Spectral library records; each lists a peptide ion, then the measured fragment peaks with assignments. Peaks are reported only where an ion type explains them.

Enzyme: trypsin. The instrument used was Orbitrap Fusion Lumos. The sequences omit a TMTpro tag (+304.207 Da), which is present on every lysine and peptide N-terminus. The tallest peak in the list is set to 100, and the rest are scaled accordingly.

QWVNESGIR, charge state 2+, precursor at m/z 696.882
175.118 61 y1
305.213 36 whole tag
405.278 14 a1
415.229 20 y4-NH3
432.256 100 y4
433.273 74 b1
619.350 51 b2
658.309 31 y6-NH3
675.339 26 y6
687.876 27 precursor-H2O(2+)
688.367 32 precursor-NH3(2+)
718.418 38 b3
774.414 23 y7
832.462 32 b4
960.491 51 y8
1105.556 45 b7
Estimated probability: 0.99